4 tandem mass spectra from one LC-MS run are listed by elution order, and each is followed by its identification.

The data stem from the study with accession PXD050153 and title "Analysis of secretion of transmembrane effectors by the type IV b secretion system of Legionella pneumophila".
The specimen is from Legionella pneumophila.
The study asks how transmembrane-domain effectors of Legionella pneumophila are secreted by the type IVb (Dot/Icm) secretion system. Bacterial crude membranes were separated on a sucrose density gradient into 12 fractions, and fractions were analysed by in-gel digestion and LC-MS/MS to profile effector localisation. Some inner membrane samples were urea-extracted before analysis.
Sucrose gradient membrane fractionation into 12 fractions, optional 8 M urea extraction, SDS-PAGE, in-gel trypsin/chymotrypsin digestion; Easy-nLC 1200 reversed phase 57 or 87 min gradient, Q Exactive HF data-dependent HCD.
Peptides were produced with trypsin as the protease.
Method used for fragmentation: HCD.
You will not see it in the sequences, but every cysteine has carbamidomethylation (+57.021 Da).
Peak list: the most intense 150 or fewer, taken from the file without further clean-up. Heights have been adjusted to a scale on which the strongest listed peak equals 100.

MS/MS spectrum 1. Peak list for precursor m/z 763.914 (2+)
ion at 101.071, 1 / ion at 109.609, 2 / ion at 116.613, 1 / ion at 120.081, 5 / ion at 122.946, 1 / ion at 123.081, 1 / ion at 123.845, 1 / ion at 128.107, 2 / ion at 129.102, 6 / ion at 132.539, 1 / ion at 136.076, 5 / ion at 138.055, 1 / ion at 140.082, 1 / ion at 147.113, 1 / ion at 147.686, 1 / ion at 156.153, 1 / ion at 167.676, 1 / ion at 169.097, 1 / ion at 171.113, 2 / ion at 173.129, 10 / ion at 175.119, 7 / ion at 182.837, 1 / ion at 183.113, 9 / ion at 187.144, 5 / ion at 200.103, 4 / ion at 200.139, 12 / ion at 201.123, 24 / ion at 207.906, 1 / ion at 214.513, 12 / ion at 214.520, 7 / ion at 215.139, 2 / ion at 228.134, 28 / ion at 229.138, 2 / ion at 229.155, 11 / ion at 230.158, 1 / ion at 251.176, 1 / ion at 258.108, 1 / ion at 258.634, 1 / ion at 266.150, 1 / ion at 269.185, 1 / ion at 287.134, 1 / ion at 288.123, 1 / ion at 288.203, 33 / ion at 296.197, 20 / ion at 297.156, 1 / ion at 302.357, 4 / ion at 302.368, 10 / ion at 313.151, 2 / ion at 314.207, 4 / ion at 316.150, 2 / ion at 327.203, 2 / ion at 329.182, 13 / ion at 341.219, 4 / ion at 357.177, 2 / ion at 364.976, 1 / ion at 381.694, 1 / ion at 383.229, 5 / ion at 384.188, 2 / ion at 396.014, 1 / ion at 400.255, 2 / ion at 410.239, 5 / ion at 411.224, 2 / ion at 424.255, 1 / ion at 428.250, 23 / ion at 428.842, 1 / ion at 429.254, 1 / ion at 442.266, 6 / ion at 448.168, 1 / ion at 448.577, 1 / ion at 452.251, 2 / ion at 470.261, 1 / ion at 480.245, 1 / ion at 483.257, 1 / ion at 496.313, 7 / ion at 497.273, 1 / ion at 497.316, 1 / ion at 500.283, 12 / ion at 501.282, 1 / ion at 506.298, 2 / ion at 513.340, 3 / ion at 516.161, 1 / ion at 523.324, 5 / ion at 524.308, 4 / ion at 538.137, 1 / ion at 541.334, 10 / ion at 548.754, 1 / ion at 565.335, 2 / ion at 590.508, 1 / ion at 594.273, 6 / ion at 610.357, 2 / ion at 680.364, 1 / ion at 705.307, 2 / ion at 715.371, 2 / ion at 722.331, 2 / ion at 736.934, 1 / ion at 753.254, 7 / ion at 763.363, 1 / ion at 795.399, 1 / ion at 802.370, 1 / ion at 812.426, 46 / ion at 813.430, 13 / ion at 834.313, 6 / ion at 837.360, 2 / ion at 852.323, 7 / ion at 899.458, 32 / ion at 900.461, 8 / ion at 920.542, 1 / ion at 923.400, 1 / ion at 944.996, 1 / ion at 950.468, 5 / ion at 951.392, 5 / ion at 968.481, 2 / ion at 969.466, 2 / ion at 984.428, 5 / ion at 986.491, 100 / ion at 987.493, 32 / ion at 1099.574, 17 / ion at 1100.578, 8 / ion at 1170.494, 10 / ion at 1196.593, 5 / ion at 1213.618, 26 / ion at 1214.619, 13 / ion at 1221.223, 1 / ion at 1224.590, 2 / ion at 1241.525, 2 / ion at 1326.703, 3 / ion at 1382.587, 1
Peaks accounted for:
* 173.129 = a2
* 175.119 = y1
* 183.113 = b2-H2O
* 187.144 = int TI-CO
* 200.139 = int IN-CO
* 201.123 = b2
* 215.139 = int TI
* 228.134 = int IN
* 229.138 = int IN iso1
* 288.203 = y2
* 296.197 = b3-H2O
* 313.151 = int PNT
* 314.207 = b3
* 329.182 = int TIN
* 341.219 = int INI
* 400.255 = a4
* 410.239 = b4-H2O
* 411.224 = b4-NH3
* 428.250 = b4
* 429.254 = b4 iso1
* 442.266 = int TINI
* 483.257 = y4-NH3
* 500.283 = y4
* 501.282 = y4 iso1
* 513.340 = a5
* 523.324 = b5-H2O
* 524.308 = b5-NH3
* 541.334 = b5
* 610.357 = b6-H2O
* 715.371 = y6
* 795.399 = y7-NH3
* 812.426 = y7
* 813.430 = y7 iso1
* 899.458 = y8
* 900.461 = y8 iso1
* 968.481 = y9-H2O
* 969.466 = y9-NH3
* 986.491 = y9
* 987.493 = y9 iso1
* 1099.574 = y10
* 1100.578 = y10 iso1
* 1196.593 = y11-NH3
* 1213.618 = y11
* 1214.619 = y11 iso1
* 1326.703 = y12
Possible sequences: {"VTINISSPNTPDLR": "99%"}
Modifications: none
Explained intensity: 73%
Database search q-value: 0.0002
Source protein: Dihydroorotate dehydrogenase (quinone) (pyrD, Q5ZUH7)
Protein's organism: Legionella pneumophila
Precursor neutral mass: 1525.813 Da

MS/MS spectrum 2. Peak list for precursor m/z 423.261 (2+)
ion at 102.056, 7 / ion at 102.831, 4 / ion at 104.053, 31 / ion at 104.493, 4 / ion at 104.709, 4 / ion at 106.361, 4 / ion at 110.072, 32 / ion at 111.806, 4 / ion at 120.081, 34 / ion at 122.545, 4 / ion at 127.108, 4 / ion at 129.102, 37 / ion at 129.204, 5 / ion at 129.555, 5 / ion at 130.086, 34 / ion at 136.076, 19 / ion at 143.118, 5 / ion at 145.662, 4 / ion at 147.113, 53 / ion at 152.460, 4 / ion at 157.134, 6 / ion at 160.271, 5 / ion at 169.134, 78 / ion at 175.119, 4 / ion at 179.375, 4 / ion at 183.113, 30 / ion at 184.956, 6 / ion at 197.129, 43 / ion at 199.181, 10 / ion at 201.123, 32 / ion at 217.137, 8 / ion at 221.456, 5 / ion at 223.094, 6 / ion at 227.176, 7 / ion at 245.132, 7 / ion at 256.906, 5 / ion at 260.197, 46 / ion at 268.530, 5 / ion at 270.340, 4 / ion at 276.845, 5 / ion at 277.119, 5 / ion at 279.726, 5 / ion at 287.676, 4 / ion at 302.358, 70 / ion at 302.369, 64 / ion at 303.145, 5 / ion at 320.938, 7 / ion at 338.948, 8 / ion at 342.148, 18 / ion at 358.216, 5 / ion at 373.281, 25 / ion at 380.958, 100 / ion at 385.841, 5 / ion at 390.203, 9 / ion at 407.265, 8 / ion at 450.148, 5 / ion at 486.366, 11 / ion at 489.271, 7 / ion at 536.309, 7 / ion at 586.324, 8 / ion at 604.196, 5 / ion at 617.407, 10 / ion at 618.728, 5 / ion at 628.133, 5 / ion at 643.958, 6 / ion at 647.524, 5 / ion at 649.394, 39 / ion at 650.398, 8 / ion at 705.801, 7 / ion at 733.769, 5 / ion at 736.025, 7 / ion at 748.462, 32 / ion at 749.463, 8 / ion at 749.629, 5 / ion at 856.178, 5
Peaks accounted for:
* 102.056 = E immonium
* 120.081 = F immonium
* 129.102 = y1-H2O
* 130.086 = y1-NH3
* 147.113 = y1
* 169.134 = a2
* 197.129 = b2
* 260.197 = y2
* 390.203 = int IEF
* 407.265 = y3
* 489.271 = int VIEF
* 536.309 = y4
* 586.324 = b5
* 649.394 = y5
* 650.398 = y5 iso1
* 748.462 = y6
* 749.463 = y6 iso1
Possible sequences: {"PVIEFIK": "99%"}
Modifications: none
Explained intensity: 40%
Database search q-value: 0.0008
Source protein: Small ribosomal subunit protein uS8 (rpsH, Q5ZYM9)
Protein's organism: Legionella pneumophila
Precursor neutral mass: 844.507 Da

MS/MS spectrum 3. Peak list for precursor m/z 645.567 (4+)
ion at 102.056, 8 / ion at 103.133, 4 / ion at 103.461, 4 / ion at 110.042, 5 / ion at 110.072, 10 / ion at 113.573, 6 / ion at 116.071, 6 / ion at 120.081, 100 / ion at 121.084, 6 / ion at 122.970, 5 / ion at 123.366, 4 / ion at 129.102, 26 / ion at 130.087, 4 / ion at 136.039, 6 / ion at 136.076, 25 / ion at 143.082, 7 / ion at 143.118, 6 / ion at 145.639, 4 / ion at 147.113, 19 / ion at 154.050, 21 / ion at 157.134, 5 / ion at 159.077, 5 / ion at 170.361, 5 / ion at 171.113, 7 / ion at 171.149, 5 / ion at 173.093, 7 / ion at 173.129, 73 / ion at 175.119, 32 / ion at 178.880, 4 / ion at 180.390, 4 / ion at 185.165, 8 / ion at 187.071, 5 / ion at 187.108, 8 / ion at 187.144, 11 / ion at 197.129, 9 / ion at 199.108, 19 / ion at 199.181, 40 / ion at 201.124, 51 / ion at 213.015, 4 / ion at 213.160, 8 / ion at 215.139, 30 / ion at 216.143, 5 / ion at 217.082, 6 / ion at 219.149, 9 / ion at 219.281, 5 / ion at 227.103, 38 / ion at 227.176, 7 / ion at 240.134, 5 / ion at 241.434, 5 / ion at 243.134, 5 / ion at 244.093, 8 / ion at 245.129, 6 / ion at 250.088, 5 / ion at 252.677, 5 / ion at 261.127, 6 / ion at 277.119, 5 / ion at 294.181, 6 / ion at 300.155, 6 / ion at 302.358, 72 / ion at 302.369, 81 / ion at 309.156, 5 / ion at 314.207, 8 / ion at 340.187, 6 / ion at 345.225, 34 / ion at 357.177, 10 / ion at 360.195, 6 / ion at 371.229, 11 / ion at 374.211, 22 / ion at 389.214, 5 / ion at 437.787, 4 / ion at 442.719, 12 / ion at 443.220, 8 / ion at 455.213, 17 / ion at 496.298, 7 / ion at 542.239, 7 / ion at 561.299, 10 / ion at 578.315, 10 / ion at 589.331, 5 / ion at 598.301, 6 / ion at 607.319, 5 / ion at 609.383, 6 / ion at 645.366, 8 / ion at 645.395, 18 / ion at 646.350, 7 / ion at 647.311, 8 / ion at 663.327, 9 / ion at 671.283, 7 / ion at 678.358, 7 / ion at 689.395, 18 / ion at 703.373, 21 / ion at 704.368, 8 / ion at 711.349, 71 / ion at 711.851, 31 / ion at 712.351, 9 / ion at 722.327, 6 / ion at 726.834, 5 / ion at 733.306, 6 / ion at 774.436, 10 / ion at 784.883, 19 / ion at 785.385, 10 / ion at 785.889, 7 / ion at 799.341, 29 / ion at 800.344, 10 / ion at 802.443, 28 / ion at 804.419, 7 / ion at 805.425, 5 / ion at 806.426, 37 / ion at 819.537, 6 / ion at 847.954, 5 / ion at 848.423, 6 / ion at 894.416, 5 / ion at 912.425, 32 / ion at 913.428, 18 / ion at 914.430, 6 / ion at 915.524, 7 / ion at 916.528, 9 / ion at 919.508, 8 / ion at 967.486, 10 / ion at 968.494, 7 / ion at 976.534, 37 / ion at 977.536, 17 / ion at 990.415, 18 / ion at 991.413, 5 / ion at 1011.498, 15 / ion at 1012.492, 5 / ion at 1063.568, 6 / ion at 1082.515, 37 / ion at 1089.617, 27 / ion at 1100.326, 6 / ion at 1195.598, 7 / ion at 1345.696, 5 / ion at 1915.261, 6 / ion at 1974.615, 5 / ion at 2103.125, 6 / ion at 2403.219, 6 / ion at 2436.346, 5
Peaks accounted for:
* 102.056 = E immonium
* 110.072 = H immonium
* 120.081 = F immonium
* 121.084 = F immonium iso1
* 136.076 = Y immonium
* 175.119 = y1
* 340.187 = int PEI
* 345.225 = y3
* 455.213 = int PEID
* 542.239 = b5
* 561.299 = y5
* 598.301 = y10²⁺
* 671.283 = b6
* 689.395 = y6
* 711.349 = y12²⁺
* 711.851 = y12²⁺ iso1
* 712.351 = y12²⁺ iso2
* 733.306 = int PEIDYD
* 784.883 = y13²⁺
* 785.385 = y13²⁺ iso1
* 785.889 = y13²⁺ iso2
* 799.341 = b7
* 800.344 = b7 iso1
* 804.419 = y7
* 805.425 = y7 iso1
* 848.423 = b8-CH4SO
* 894.416 = b8-H2O
* 912.425 = b8
* 913.428 = b8 iso1
* 914.430 = b8 iso2
* 967.486 = y8
* 968.494 = y8 iso1
* 1011.498 = b9
* 1012.492 = b9 iso1
* 1082.515 = y9
* 1195.598 = y10
Possible sequences: {"SM(ox)GIHEQIVFPEIDYDKTDGIR": "99%"}
Modifications: oxidation on M2
Explained intensity: 35%
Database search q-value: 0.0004
Source protein: Large ribosomal subunit protein uL5 (rplE, Q5ZYN1)
Protein's organism: Legionella pneumophila
Precursor neutral mass: 2578.239 Da

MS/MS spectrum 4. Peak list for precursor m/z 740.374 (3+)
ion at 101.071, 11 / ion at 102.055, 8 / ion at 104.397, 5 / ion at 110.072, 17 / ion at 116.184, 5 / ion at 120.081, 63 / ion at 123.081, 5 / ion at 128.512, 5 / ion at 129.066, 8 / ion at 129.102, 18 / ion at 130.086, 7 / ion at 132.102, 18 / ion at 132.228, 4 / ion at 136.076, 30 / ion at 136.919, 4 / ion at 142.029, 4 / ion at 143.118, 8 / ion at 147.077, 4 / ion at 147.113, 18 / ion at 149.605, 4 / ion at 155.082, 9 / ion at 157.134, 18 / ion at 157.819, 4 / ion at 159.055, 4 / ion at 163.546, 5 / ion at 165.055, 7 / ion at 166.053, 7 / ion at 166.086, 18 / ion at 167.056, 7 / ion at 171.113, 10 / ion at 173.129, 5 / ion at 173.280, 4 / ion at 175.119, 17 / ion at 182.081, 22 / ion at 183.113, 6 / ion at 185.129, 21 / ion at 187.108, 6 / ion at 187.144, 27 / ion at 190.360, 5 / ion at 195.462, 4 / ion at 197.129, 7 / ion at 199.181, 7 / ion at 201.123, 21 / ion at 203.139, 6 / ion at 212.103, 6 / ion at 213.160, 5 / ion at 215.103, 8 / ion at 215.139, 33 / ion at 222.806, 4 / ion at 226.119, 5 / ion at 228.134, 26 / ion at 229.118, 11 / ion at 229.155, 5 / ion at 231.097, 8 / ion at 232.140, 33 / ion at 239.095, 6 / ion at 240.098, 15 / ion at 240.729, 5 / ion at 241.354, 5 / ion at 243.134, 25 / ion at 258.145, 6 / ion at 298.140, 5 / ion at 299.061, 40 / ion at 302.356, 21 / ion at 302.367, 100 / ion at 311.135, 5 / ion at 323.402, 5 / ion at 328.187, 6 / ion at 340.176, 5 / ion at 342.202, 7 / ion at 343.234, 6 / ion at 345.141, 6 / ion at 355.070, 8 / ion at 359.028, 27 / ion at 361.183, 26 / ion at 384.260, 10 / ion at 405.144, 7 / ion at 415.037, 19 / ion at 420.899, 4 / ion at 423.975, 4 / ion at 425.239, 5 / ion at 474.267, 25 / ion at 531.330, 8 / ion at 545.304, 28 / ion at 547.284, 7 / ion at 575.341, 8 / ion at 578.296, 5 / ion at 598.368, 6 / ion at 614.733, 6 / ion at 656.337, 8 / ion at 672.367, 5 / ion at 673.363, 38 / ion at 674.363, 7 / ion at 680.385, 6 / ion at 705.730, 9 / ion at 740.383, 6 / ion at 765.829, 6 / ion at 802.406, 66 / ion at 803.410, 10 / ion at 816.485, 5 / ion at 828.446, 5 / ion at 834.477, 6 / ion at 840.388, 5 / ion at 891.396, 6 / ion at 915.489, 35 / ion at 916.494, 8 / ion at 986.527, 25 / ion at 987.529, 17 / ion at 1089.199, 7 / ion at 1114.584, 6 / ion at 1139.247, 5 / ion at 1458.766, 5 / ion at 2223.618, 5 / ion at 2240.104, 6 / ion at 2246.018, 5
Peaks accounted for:
* 101.071 = Q immonium
* 102.055 = E immonium
* 173.129 = a2
* 175.119 = y1
* 183.113 = b2-H2O
* 201.123 = b2
* 232.140 = y2
* 258.145 = b3
* 345.141 = int TNE
* 361.183 = y3
* 405.144 = int M(ox)EQ
* 474.267 = y4
* 545.304 = y5
* 656.337 = y6-NH3
* 673.363 = y6
* 674.363 = y6 iso1
* 802.406 = y7
* 803.410 = y7 iso1
* 828.446 = b8
* 915.489 = y8
* 916.494 = y8 iso1
* 986.527 = y9
* 987.529 = y9 iso1
* 1114.584 = y10
Possible sequences: {"ISGITNEIM(ox)EQALEQALEGR at M+1": "99%"}
Modifications: oxidation on M9
Explained intensity: 30%
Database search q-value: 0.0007
Source protein: Polyribonucleotide nucleotidyltransferase (pnp, Q5ZRV8)
Protein's organism: Legionella pneumophila
Precursor neutral mass: 2218.100 Da (M+1 peak)